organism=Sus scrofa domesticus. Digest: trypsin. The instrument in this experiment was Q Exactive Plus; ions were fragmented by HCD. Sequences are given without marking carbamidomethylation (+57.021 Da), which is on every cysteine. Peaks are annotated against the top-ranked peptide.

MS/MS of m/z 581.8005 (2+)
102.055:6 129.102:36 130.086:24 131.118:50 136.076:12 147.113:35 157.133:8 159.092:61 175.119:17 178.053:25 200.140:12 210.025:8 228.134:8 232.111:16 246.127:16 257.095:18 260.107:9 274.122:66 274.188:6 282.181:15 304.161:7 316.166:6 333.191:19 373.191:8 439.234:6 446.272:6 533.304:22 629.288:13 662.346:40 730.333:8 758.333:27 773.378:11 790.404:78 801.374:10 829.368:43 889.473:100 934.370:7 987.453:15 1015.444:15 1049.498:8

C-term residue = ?
Arginine (R).

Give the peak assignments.
y1 = 175.119; y2 = 274.188; y4 = 446.272; y5 = 533.304; y6 = 662.346; y7 = 790.404; y8 = 889.473; y9 = 1049.498; b2 = 274.122; b3 = 373.191; y7-NH3 = 773.378; a2 = 246.127; int VQ-CO = 200.140; int VQ = 228.134; int CV-CO = 232.111; int CV = 260.107; E immonium = 102.055

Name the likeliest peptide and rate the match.
* LCVQESATVR 0.99

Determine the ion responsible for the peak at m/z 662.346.
m/z: 662.346 | Ion: y6 | Description: the last 6 residues (ESATVR), charge 1+

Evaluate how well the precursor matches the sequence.
The deviation from the calculated m/z of 581.7979 is +4.5 ppm.

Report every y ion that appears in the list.
y1, y2, y4, y5, y6, y7, y8 and y9.

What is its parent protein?
Inositol 1,4,5-trisphosphate receptor (A0A4X1V5R2), residues 1183 to 1192 (not unique: other genes encoding it, 5).